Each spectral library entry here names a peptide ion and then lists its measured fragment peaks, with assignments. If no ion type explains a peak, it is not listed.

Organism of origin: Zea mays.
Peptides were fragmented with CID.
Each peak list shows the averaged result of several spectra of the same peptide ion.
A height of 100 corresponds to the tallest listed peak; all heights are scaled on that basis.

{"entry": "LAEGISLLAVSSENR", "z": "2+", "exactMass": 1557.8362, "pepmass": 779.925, "mz": [258.1042, 371.1863, 456.2751, 484.2673, 505.2284, 553.2895, 571.3004, 592.2589, 666.3726, 691.3276, 762.3637, 771.4096, 797.4663, 850.4942, 868.5030, 875.4453, 988.5276, 1075.5625, 1188.6333, 1245.6660], "intensity": [7, 23, 21, 14, 13, 25, 18, 53, 16, 56, 100, 9, 13, 5, 12, 87, 37, 84, 8, 13], "ion": ["internal AEG", "b4", "a5", "b5", "y4", "b6-18", "b6", "y5", "b7-18", "y6", "y7", "precursor-17(2+)", "b8", "b9-18", "b9", "y8", "y9", "y10", "y11", "y12"]}
Posterior probability: 99%

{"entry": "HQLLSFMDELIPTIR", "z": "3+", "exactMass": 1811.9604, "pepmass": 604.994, "mz": [389.2449, 486.2964, 492.2789, 561.3072, 599.3777, 708.3791, 712.4650, 726.3821, 841.4949, 857.4271, 956.5314, 972.4501, 1101.4884], "intensity": [10, 100, 21, 9, 52, 20, 30, 36, 16, 15, 21, 18, 24], "ion": ["y3", "y4", "b4", "b5-18", "y5", "b6-18", "y6", "b6", "y7", "b7", "y8", "b8", "b9"]}
Posterior probability: 99%